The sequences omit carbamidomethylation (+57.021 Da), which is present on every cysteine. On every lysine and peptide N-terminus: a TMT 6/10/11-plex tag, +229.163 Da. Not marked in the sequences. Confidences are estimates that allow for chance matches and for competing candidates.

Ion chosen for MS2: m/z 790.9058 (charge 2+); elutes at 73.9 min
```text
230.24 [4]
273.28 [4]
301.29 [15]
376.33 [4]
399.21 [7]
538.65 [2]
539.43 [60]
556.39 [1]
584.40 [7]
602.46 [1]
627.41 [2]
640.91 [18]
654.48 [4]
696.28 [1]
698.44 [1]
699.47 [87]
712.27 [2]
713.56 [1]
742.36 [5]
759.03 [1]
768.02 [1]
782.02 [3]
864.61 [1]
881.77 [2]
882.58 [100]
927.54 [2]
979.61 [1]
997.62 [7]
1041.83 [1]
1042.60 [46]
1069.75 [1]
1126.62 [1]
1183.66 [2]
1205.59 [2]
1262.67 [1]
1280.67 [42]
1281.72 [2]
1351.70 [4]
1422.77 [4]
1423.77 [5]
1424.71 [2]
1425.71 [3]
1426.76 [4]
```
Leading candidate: APGEDPMDYK
Est. probability: 99%
Other contenders: none in contention
Molecular formula: C64[13C]8H111N13[15N]2O22S
Monoisotopic mass: 1579.7958 Da
Matched intensity: 87%
Protein match: RAC-beta serine/threonine-protein kinase (AKT2, P31751)
Organism: Homo sapiens
Observed mass: 1579.797 Da
Peak labels:
m/z 273.28: a1
m/z 301.29: b1
m/z 376.33: y1
m/z 539.43: y2
m/z 584.40: b4
m/z 640.91: y9^2+
m/z 654.48: y3
m/z 699.47: b5
m/z 782.02: p-18^2+
m/z 882.58: y5
m/z 927.54: b7
m/z 979.61: y6-18
m/z 997.62: y6
m/z 1042.60: b8
m/z 1205.59: b9
m/z 1262.67: y9-18
m/z 1280.67: y9
m/z 1281.72: y9 13C

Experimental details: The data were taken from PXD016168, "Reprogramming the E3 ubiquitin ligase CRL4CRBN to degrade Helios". Taxon: Homo sapiens. Recorded for this sample: run type: fraction series; strain: Jurkat; material: cells; health: T-cell acute lymphoblastic leukemia cell line; time: 4 hours; tmt channels: vehicle (DMSO) x3, ALV1 1 µM, ALV2 1 µM; fraction: 20. Peptides were generated by digestion with trypsin. Instrument = Orbitrap Fusion Lumos; fragmentation = CID. Fragments were measured at unit resolution, so match them within 0.5 m/z.